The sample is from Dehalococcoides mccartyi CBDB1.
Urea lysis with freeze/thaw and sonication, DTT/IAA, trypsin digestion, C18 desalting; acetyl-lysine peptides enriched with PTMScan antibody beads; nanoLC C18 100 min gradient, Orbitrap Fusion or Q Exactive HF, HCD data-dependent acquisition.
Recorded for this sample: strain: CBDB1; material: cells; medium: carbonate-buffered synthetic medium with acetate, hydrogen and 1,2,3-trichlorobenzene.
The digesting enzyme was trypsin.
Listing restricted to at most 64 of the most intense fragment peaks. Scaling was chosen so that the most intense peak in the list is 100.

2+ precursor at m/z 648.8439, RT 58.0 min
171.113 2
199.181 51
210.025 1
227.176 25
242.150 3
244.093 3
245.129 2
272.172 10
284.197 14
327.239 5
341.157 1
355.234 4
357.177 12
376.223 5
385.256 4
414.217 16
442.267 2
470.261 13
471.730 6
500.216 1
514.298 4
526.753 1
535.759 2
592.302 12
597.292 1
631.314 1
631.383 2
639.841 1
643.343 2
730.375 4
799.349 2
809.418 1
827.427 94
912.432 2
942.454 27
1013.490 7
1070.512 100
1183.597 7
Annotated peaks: 1070.512 [y10]; 827.427 [y7]; 199.181 [a2]; 942.454 [y8]; 227.176 [b2]; 414.217 [y7++]; 284.197 [b3]; 470.261 [b5]; 592.302 [y11++]; 357.177 [y6-NH3++]; 272.172 [y2]; 1013.490 [y9]; 1183.597 [y11]; 471.730 [y8++]; 327.239 [a4]; 355.234 [b4]; 730.375 [y6]; 514.298 [y4]; 385.256 [y3]; 244.093 [int. GAD]; 242.150 [int. LGA]; 643.343 [y5]; 912.432 [b9]; 535.759 [y10++]; 442.267 [a5]; 171.113 [int. LG]; 526.753 [y10-H2O++]; 809.418 [y7-H2O]; 639.841 [precursor-H2O++]
Peptide call: ILGADPSEEIPR
Estimated confidence: firm, 99%
Precursor mass error: +0.9 ppm; Matched intensity: 96%; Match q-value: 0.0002; Protein match: Hydrogenase, group 3, VhuG subunit (cbdbA596, A0A916KM36); Residues: 241-252; Protein's organism: Dehalococcoides mccartyi; Stretches of unproven order: P11-R12